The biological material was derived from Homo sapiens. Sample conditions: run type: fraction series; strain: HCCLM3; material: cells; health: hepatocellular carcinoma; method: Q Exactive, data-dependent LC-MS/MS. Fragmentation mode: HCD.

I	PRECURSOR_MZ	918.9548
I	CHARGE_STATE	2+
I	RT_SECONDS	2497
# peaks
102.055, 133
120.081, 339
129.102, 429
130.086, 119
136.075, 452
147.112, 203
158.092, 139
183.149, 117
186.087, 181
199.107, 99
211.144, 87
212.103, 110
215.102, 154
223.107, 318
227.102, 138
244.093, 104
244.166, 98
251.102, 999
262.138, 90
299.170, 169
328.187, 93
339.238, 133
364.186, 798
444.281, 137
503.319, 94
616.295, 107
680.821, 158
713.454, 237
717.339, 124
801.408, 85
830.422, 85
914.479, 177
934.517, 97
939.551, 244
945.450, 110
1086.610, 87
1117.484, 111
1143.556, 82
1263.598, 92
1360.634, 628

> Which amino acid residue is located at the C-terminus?
It is lysine (K).

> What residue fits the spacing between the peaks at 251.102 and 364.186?
Taking the difference yields 113.084, in agreement with leucine or isoleucine (L/I), residue mass 113.084.

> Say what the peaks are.
  251.10 b(2)
  364.19 b(3)
  1360.63 y(12)
  136.08 immonium Y
  129.10 y(1)-18
  120.08 immonium F
  223.11 a(2)
  147.11 y(1)
  680.82 y(12)^2
  102.06 immonium E
  717.34 y(6)
  130.09 y(1)-17
  183.15 internal-IP-28
  212.10 internal-PN
  945.45 y(8)
  616.30 y(5)
  244.09 internal-EN
  244.17 y(2)
  211.14 internal-IP
  830.42 y(7)

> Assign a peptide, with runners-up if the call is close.
SYIIPNGFDLTEENPK
Probability correct: 99%
Lower-ranked matches: none

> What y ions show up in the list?
y1, y2, y5, y6, y7, y8 and y12.

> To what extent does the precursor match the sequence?
m/z calculated: 918.9543. Resulting error: +0.5 ppm.